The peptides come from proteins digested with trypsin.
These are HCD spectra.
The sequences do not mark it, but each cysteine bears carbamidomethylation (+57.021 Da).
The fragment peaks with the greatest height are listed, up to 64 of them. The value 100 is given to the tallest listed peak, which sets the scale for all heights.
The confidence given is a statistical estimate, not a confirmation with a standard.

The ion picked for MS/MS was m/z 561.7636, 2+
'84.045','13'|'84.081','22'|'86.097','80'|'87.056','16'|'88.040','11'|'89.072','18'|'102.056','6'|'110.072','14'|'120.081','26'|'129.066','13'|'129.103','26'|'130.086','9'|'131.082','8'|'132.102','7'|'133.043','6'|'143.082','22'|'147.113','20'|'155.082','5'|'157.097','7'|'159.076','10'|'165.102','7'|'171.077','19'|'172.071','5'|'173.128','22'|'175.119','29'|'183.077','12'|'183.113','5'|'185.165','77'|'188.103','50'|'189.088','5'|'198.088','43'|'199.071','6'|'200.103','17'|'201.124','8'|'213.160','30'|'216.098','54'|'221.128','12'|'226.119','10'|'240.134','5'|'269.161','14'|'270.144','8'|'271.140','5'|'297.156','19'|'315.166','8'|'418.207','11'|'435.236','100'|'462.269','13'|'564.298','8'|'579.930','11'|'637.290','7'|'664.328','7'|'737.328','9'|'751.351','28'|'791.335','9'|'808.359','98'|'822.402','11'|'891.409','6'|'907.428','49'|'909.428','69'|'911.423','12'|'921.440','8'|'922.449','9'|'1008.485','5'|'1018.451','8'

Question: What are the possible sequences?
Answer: NTVGNSDPYR, confident

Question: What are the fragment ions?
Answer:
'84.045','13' ?|'84.081','22' ?|'86.097','80' ?|'87.056','16' a1|'88.040','11' D immonium|'89.072','18' ?|'102.056','6' ?|'110.072','14' ?|'120.081','26' ?|'129.066','13' ?|'129.103','26' int(VG-CO)|'130.086','9' ?|'131.082','8' ?|'132.102','7' ?|'133.043','6' ?|'143.082','22' ?|'147.113','20' ?|'155.082','5' ?|'157.097','7' int(VG)|'159.076','10' ?|'165.102','7' ?|'171.077','19' ?|'172.071','5' int(GN)|'173.128','22' int(TV-CO)|'175.119','29' y1|'183.077','12' ?|'183.113','5' int(TV-H2O)|'185.165','77' ?|'188.103','50' a2|'189.088','5' ?|'198.088','43' b2-H2O|'199.071','6' b2-NH3|'200.103','17' ?|'201.124','8' int(TV)|'213.160','30' ?|'216.098','54' b2|'221.128','12' ?|'226.119','10' ?|'240.134','5' ?|'269.161','14' ?|'270.144','8' ?|'271.140','5' int(VGN)|'297.156','19' b3-H2O|'315.166','8' b3|'418.207','11' y3-NH3|'435.236','100' y3|'462.269','13' ?|'564.298','8' ?|'579.930','11' ?|'637.290','7' y5|'664.328','7' ?|'737.328','9' ?|'751.351','28' ?|'791.335','9' y7-NH3|'808.359','98' y7|'822.402','11' ?|'891.409','6' ?|'907.428','49' y8|'909.428','69' ?|'911.423','12' ?|'921.440','8' ?|'922.449','9' ?|'1008.485','5' ?|'1018.451','8' ?

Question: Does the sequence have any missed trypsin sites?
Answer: Missed sites: 0.